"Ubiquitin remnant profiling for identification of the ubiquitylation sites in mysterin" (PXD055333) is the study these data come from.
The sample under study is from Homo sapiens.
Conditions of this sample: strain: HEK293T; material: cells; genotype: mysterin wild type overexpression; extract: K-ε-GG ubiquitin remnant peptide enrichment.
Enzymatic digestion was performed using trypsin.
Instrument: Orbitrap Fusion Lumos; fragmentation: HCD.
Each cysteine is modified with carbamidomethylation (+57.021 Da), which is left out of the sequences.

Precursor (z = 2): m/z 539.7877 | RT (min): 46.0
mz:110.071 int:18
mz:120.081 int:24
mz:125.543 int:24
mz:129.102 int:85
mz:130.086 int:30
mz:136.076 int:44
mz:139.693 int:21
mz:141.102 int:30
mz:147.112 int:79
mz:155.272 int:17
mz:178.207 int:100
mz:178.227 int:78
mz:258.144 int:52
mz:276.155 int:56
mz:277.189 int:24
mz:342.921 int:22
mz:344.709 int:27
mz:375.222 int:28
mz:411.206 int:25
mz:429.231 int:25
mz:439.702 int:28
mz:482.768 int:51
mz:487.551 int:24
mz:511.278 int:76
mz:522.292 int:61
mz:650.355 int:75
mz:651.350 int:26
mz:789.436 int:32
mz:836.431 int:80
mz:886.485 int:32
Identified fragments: 120.08 = immonium F; 129.10 = y1-H2O+; 130.09 = y1-NH3+; 147.11 = y1+; 258.14 = y2-H2O+; 276.16 = y2+; 375.22 = y3+; 522.29 = y4+; 650.36 = y5+; 836.43 = y6+
Sequences that fit: {"K[GG]WQFVEK": "99%"}
Modifications: a diglycine remnant of ubiquitin on K1 | Chemical formula: C51H75N13O13 | Precursor mass error: +0.1 ppm | Intensity explained: 44% | Protein: Ribonuclease H2 subunit A (RNASEH2A, O75792) | Precursor neutral mass: 1077.561 Da | Order not fixed by the main ion series: none